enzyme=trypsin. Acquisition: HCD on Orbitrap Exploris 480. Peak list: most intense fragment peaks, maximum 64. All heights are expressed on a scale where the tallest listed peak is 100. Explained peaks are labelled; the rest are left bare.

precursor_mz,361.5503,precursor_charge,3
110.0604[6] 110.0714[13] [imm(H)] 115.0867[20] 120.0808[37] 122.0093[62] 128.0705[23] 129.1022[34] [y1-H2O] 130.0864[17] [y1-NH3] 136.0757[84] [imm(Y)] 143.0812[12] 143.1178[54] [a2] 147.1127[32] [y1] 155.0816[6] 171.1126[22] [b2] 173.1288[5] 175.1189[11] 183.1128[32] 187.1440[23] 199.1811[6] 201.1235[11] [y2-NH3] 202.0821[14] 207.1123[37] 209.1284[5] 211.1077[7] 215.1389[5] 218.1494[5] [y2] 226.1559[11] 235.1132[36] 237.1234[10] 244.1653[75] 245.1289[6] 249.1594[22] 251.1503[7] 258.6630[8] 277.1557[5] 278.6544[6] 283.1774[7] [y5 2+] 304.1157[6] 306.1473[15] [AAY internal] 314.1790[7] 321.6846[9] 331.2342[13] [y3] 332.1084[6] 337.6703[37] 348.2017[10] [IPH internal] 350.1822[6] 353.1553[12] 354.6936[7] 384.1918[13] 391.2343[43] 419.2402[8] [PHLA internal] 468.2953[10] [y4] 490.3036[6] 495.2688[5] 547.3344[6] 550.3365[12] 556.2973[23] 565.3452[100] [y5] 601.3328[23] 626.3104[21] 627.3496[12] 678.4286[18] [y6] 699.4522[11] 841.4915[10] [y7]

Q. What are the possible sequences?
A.
1. VAAYIPHLAK, 0.99

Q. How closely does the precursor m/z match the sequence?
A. From the calculated m/z, 361.5501, an error of +0.6 ppm follows.

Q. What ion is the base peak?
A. m/z 565.3452 corresponds to y5, i.e. the last 5 residues (PHLAK), charge 1+.